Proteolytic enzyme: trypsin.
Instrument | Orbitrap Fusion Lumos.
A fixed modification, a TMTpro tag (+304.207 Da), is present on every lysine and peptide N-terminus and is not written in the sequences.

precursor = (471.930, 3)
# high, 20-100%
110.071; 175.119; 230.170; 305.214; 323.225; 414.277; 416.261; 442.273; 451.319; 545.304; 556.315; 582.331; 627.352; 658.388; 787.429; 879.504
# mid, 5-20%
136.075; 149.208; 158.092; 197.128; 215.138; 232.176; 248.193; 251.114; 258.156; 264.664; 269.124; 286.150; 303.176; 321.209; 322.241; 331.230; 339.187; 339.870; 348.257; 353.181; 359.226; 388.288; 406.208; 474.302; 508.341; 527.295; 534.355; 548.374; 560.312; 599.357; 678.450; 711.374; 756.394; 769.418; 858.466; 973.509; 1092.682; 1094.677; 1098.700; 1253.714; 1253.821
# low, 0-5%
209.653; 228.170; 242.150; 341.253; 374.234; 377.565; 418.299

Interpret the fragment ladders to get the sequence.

The precursor is at m/z 471.930, its charge is 3+, and its neutral mass is 1412.768 Da.

For the y series, read from the C-terminus and start from water plus a proton (19.018):
y1 175.119: +156.101 = R
y2 303.176: +128.057 = Q
y3 416.261: +113.085 = L/I
y4 545.304: +129.043 = E
y5 658.388: +113.084 = L/I
y6 787.429: +129.041 = E
y7 858.466: +71.037 = A
The gap from the last y ion to the whole peptide (MH+) is 555.31, which corresponds to a gap that could be H + N, after taking off the terminal +304.21

Take a proton (1.007) as the start and read the b series from the N-terminus:
b1 442.273: +441.266 = H with the terminal +304.21
b2 556.315: +114.042 = N
b3 627.352: +71.037 = A
b4 756.394: +129.042 = E

Answer: the peptide is HNAELELQR, with calculated mass 1412.770 Da. Caveat: nothing in these steps tells L from I.

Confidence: confident, 99%
Ions assigned: {"175.119": "y1", "303.176": "y2", "416.261": "y3", "545.304": "y4", "658.388": "y5", "787.429": "y6", "858.466": "y7", "442.273": "b1", "556.315": "b2", "627.352": "b3", "756.394": "b4", "158.092": "y1-17", "286.150": "y2-17", "527.295": "y4-18", "769.418": "y6-18", "414.277": "a1", "599.357": "a3", "242.150": "internal-LQ", "110.071": "imm(H)", "305.214": "tag ion"}